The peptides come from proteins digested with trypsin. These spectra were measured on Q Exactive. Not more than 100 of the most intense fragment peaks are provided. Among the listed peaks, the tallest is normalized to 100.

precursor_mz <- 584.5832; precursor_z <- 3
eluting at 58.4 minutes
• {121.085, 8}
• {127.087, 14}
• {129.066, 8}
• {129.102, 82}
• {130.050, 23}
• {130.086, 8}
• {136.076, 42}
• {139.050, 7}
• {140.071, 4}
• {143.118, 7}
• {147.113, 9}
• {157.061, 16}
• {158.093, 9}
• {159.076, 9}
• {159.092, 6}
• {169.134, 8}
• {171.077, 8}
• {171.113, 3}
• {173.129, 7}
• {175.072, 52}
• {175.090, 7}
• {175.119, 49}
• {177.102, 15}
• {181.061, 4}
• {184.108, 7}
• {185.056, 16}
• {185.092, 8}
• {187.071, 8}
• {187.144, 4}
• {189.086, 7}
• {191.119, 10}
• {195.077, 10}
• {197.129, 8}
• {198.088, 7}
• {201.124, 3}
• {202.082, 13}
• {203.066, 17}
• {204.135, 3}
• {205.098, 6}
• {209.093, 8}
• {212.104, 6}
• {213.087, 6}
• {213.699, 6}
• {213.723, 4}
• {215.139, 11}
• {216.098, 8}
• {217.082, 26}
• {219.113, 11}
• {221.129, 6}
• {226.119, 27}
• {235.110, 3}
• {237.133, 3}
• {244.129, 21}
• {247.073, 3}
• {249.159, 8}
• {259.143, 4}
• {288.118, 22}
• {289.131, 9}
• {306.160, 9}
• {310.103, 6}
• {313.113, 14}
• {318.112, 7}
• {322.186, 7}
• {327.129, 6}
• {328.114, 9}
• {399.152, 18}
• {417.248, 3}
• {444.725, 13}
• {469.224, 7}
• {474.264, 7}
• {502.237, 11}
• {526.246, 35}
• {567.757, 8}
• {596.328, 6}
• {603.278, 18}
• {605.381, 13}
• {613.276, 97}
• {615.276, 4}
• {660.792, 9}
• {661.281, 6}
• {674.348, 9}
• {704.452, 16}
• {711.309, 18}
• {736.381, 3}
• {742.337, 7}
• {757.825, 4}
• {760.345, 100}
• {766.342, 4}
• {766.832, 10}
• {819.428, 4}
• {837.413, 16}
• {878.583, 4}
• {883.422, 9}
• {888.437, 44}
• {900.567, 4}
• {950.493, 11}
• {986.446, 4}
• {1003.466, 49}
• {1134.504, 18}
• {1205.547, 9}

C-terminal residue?
R (arginine).

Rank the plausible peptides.
DSQTDAMDKFSGYMR
Match probability: 99%

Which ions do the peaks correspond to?
136.076 is imm(Y) | 158.093 is y1-NH3 | 159.076 is internal DA-CO | 175.072 is a2 | 175.119 is y1 | 185.056 is b2-H2O | 187.071 is internal DA | 189.086 is internal TD-CO | 198.088 is internal SQ-H2O | 203.066 is b2 | 216.098 is internal SQ | 217.082 is internal TD | 235.110 is internal FS | 244.129 is internal DK | 247.073 is internal MD | 288.118 is internal TDA | 289.131 is y2-NH3 | 306.160 is y2 | 313.113 is b3-H2O | 318.112 is internal DAM | 444.725 is y7(2+) | 469.224 is y3 | 502.237 is y8(2+) | 526.246 is y4 | 567.757 is y9(2+) | 603.278 is y10(2+) | 613.276 is y5 | 660.792 is y11(2+) | 711.309 is y12(2+) | 742.337 is y6-H2O | 760.345 is y6 | 766.342 is y13-H2O(2+) | 766.832 is y13-NH3(2+) | 888.437 is y7 | 986.446 is y8-NH3 | 1003.466 is y8 | 1134.504 is y9 | 1205.547 is y10

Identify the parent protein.
Sphingomyelin phosphodiesterase (DPMN_009325, A0A9D4RXY7), residues 304 to 318.

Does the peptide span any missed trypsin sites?
Yes, 1: after K9.

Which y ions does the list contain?
y1, y2, y3, y4, y5, y6, y7, y8, y9, y10, y11 and y12.